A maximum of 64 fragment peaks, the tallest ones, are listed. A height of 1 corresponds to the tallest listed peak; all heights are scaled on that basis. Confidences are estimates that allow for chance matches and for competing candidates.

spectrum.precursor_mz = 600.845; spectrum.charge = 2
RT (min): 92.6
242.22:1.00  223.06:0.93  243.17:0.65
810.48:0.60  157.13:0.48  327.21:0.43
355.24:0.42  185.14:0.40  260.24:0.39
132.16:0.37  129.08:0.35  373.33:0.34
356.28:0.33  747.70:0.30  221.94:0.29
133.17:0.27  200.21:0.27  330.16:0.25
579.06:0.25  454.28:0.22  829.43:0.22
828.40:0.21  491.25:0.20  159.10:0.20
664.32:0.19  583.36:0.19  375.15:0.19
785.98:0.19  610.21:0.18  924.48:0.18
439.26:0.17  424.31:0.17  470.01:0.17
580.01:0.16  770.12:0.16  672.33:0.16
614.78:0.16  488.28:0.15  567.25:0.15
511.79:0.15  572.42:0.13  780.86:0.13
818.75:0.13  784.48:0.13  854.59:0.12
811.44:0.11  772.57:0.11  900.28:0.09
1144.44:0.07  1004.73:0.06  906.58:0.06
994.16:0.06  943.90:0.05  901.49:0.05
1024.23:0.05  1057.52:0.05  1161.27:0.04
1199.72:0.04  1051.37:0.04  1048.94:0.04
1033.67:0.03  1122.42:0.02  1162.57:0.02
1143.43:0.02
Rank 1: ALGLVGTSELQL, probability 99%
Elemental formula: C53H93N13O18; Calculated monoisotopic mass: 1199.6762 Da; Intensity explained: 37%; Bond coverage: 7 of 11; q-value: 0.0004; Protein match: FH1/FH2 domain-containing protein 3 (Fhod3, Q76LL6); Organism: Mus musculus; Residues whose order the peaks leave open: A1-L2, G6-E9
Identified fragments: [(242.22, "b3"), (810.48, "b9-H2O"), (157.13, "a2"), (355.24, "b4"), (185.14, "b2"), (260.24, "y2"), (132.16, "y1"), (373.33, "y3"), (454.28, "b5"), (829.43, "y8-NH3"), (828.40, "b9"), (672.33, "y6-H2O"), (572.42, "y5-NH3"), (811.44, "b9-H2O isotope")]

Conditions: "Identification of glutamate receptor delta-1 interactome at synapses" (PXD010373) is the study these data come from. The specimen is from Mus musculus. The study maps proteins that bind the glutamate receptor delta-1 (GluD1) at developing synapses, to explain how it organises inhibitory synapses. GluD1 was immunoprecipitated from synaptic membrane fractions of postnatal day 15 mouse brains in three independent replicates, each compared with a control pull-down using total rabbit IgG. Conditions of this sample: strain: Swiss; material: brain synaptic membrane fraction; time: postnatal day 15; extract: immunoprecipitation, on-bead tryptic digest. Enzyme used for proteolysis: trypsin. Instrument used: Orbitrap Fusion Lumos. Fragmentation used: HCD. Fragments were measured at unit resolution, so match them within 0.5 m/z.